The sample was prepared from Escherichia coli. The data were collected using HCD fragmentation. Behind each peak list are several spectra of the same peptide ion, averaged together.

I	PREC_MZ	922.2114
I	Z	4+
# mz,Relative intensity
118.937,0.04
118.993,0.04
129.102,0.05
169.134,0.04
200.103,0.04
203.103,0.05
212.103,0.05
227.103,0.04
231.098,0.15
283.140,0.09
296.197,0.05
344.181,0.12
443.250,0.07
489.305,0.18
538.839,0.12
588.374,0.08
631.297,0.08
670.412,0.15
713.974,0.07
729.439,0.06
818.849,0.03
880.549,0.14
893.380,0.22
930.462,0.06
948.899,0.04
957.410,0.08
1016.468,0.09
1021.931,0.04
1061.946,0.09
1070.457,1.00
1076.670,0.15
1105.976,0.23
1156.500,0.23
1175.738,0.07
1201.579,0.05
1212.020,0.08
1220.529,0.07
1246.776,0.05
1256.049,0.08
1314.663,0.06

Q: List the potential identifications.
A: TELVKVPLPVVAQTAPEQPEENNADNRDNGGMPR, probability 99%

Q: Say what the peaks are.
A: 1070.457 y19++; 1105.976 y20++; 1156.500 y21++; 893.380 y16++; 489.305 b9++; 670.412 b6+; 231.098 b2+; 1076.670 b10+; 880.549 b8+; 538.839 b10++; 344.181 b3+; 1061.946 y19-NH3++; 1016.468 y9+; 631.297 y6+; 1212.020 y22-NH3++; 1256.049 y23++; 588.374 b11++; 957.410 y17++; 1220.529 y22++; 713.974 y19+++; 1175.738 b11+; 443.250 b4+; 729.439 b14-H2O++; 1246.776 b12+; 203.103 a2+; 296.197 internal-PVV; 948.899 y17-NH3++; 227.103 internal-PE; 1021.931 y18++; 200.103 internal-AQ